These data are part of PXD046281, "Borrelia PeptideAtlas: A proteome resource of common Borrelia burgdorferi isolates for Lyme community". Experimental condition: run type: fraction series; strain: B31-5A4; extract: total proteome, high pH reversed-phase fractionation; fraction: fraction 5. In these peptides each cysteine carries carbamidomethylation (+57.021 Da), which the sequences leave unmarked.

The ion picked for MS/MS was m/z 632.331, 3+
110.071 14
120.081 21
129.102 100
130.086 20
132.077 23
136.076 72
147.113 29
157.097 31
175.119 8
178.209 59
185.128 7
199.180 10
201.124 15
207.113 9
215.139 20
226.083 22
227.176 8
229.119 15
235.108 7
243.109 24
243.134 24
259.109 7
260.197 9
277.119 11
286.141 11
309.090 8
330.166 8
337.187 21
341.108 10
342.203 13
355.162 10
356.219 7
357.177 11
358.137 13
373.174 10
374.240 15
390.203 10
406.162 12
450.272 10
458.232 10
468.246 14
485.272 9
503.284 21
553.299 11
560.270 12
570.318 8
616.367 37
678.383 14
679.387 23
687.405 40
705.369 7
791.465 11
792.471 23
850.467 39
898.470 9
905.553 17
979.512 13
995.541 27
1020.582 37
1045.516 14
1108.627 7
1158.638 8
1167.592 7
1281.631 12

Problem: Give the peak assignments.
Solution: y1 (147.113), y2 (260.197), y3 (374.240), y4 (503.284), y5 (616.367), y6 (687.405), y7 (850.467), y8 (979.512), y10 (1167.592), b9 (1045.516), y1-H2O (129.102), y1-NH3 (130.086), y4-H2O (485.272), internal-ESI (330.166), internal-IEN (357.177), Imm-Y (136.076)

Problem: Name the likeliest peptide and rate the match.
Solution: [Acetyl]-LESIKDSTEYAIENLK
Reliability: high, 90%

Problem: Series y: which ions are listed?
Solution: y1, y2, y3, y4, y5, y6, y7, y8 and y10.

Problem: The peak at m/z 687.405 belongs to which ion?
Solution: You are looking at y6 at m/z 687.405, which corresponds to the last 6 residues (AIENLK), charge 1+.

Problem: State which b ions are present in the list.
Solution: b9.